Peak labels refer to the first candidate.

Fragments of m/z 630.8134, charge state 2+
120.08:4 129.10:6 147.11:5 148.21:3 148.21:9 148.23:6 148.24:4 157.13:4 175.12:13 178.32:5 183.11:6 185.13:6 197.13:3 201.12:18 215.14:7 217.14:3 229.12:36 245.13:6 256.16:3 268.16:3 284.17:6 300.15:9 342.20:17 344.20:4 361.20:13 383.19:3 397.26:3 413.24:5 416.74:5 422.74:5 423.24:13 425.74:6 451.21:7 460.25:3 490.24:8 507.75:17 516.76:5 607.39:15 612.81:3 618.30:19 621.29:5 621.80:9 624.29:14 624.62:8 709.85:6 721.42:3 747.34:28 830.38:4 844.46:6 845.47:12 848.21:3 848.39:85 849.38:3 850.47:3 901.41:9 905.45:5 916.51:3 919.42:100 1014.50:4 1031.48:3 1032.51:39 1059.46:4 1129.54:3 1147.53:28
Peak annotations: 919.42 is y7, 848.39 is y6, 1032.51 is y8, 229.12 is b2, 1147.53 is y9, 747.34 is y5, 618.30 is y4, 201.12 is a2, 342.20 is b3, 507.75 is y8-18(2+), 175.12 is y1, 361.20 is y2, 300.15 is internal DIA, 901.41 is y7-18, 621.80 is precursor-18(2+), 490.24 is y3, 451.21 is y7-18(2+), 185.13 is internal IA, 516.76 is y8(2+), 413.24 is b4, 157.13 is internal IA-28, 1014.50 is y8-18, 830.38 is y6-18
Likeliest peptide: IDIATEQEWR - 99%
Formula: C55H85N15O19; Calculated monoisotopic mass: 1259.6146 Da; Mass error: -1.9 ppm; Bond coverage: 9 of 9; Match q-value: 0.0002; Neutral mass: 1259.612 Da

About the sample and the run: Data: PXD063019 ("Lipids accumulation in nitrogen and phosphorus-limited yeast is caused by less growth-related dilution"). Species in the dataset: Yarrowia lipolytica and Rhodotorula toruloides. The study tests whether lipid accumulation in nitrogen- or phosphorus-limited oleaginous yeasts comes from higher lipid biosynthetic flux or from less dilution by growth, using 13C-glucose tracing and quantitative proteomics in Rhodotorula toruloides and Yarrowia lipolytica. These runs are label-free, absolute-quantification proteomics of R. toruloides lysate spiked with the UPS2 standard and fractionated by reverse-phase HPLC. The sample: strain: IFO0880; material: cells; method: label-free data-dependent acquisition, Orbitrap Fusion Lumos. The protease used was trypsin. MS2 fragmentation method: HCD.